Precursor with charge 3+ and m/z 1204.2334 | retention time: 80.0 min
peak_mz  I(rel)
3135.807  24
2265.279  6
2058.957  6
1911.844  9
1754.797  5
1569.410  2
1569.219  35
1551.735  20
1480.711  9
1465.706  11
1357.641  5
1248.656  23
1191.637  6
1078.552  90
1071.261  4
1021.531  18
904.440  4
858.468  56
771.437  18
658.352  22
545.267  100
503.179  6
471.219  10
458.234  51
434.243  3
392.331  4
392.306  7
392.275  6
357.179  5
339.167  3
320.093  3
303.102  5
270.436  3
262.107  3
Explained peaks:
y4 458.234
y5 545.267
y6 658.352
y7 771.437
y8 858.468
y9 1021.531
y10 1078.552
y11 1191.637
y12 1248.656
y14 1465.706
y17 1754.797
b4 471.219
b13 1480.711
b14 1551.735
b19 2058.957
int(LNE-H2O) 339.167
int(LNE) 357.179
Peptide: NLNELGM(+15.99)ELLHEAAFGTSDSGC(+57.02)GLGYSLISPADR
Confidence: high, 85%
Alternatives: something else (very low, 15%)
Elemental formula: C153H240N42O55S2 | Calculated monoisotopic mass: 3609.6716 Da | Backbone bonds with an ion: 15 of 33 | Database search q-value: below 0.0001

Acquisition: Species of origin: Schistosoma mansoni. The protease used was trypsin.